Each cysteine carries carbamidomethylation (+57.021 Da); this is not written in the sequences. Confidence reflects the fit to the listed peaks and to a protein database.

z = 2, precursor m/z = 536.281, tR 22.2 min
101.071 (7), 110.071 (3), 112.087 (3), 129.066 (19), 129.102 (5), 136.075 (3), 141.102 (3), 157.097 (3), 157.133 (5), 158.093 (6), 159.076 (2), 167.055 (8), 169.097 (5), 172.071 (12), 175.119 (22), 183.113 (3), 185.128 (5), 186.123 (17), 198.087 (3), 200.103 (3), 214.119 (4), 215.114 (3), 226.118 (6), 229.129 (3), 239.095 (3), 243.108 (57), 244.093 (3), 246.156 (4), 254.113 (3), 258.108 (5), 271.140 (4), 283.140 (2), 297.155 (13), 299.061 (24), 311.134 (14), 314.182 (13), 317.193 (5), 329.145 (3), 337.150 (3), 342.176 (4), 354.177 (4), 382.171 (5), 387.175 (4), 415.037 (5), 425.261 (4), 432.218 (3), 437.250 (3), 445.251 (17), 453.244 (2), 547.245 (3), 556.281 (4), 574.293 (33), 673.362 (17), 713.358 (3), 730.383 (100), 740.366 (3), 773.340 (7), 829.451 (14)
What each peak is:
175.119	y1
246.156	y2
317.193	y3
445.251	y4
574.293	y5
673.362	y6
730.383	y7
829.451	y8
129.066	b2
243.108	b3
342.176	b4
158.093	y1-NH3
229.129	y2-NH3
556.281	y5-H2O
713.358	y7-NH3
382.171	b5-NH3
101.071	a2
215.114	a3
314.182	a4
129.102	int. VG-CO
157.097	int. VG
172.071	int. GN
186.123	int. NV-CO
200.103	int. QA
214.119	int. NV
258.108	int. EQ
271.140	int. GNV
311.134	int. EQA-H2O
329.145	int. EQA
112.087	imm(R-NH3)
Peptide call: AGNVGVEQAAR (99%)
PTMs: none; Protein match: Catalase-peroxidase (katG, Q31MN3); Protein positions: 528-538; Neutral mass: 1070.547 Da; Specificity: one end was not made by the enzyme

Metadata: The origin of the sample is Synechococcus elongatus PCC 7942 = FACHB-805. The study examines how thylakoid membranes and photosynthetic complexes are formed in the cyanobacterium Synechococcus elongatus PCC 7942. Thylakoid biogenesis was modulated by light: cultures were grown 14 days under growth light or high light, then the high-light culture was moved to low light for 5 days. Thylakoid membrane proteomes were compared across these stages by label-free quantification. Sample conditions: strain: PCC 7942; material: isolated thylakoid membranes; genotype: wild type; medium: BG11; treatment: growth light (40 µmol photons m-2 s-1); time: 14 days. Proteins were proteolysed with trypsin. Spectra were acquired on Q Exactive.